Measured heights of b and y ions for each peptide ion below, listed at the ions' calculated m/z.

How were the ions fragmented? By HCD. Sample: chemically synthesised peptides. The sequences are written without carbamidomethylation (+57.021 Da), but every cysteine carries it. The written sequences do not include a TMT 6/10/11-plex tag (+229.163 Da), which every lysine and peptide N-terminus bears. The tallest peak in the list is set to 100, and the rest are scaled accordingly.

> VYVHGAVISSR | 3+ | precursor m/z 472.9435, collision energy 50
ion at 175.119, 49 y1
ion at 262.151, 6 y2
ion at 329.239, 100 b1
ion at 349.183, 8 y3
ion at 364.718, 12 b4^2
ion at 393.229, 9 b5^2
ion at 428.748, 1 b6^2
ion at 462.267, 6 y4
ion at 463.264, 1 y9^2
ion at 492.302, 67 b2
ion at 561.336, 3 y5
ion at 591.370, 27 b3
ion at 632.373, 3 y6
ion at 689.394, 8 y7

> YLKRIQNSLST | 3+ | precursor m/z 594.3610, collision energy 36
ion at 120.066, 42 y1
ion at 207.098, 33 y2
ion at 393.234, 13 b1
ion at 432.291, 15 b3^2
ion at 506.318, 13 b2
ion at 510.342, 16 b4^2
ion at 566.884, 9 b5^2
ion at 630.913, 7 b6^2
ion at 687.935, 25 b7^2
ion at 694.925, 11 y10^2
ion at 731.451, 100 b8^2
ion at 787.993, 42 b9^2
ion at 831.509, 22 b10^2

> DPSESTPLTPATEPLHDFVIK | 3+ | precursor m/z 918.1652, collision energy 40
ion at 345.197, 100 b1
ion at 376.276, 91 y1
ion at 442.250, 7 b2
ion at 489.360, 68 y2
ion at 494.295, 12 y6^2
ion at 529.282, 17 b3
ion at 588.428, 36 y3
ion at 599.363, 5 y8^2
ion at 658.325, 38 b4
ion at 735.497, 54 y4
ion at 745.357, 39 b5
ion at 846.404, 70 b6
ion at 850.524, 43 y5
ion at 943.457, 3 b7
ion at 987.582, 19 y6
ion at 1009.499, 3 b17^2
ion at 1056.541, 23 b8
ion at 1100.667, 6 y7
ion at 1132.568, 2 b19^2
ion at 1157.589, 18 b9
ion at 1197.719, 16 y8
ion at 1595.899, 2 y12

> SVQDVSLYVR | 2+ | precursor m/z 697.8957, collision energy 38
ion at 175.119, 82 y1
ion at 274.187, 10 y2
ion at 317.202, 44 b1
ion at 416.271, 23 b2
ion at 437.251, 8 y3
ion at 544.329, 21 b3
ion at 550.335, 10 y4
ion at 637.367, 13 y5
ion at 659.356, 100 b4
ion at 736.435, 85 y6
ion at 758.425, 21 b5
ion at 845.457, 46 b6
ion at 851.462, 13 y7
ion at 958.541, 31 b7
ion at 979.521, 15 y8
ion at 1078.589, 13 y9
ion at 1121.604, 10 b8

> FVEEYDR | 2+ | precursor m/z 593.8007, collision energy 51
ion at 175.119, 100 y1
ion at 290.146, 8 y2
ion at 377.239, 62 b1
ion at 453.209, 11 y3
ion at 476.307, 35 b2
ion at 582.252, 6 y4
ion at 605.350, 34 b3
ion at 711.294, 2 y5
ion at 734.392, 7 b4
ion at 810.363, 2 y6

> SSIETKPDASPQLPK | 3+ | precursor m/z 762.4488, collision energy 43
ion at 317.202, 17 b1
ion at 376.276, 18 y1
ion at 404.234, 16 b2
ion at 473.328, 100 y2
ion at 517.318, 10 b3
ion at 552.837, 16 b6^2
ion at 586.413, 12 y3
ion at 646.361, 18 b4
ion at 658.877, 46 b8^2
ion at 694.395, 7 b9^2
ion at 737.911, 11 b10^2
ion at 747.409, 11 b5
ion at 811.524, 13 y5
ion at 850.467, 6 b12^2
ion at 898.556, 2 y6
ion at 907.009, 2 b13^2
ion at 969.593, 4 y7
ion at 1104.667, 3 b6
ion at 1181.673, 4 y9
ion at 1316.746, 3 b8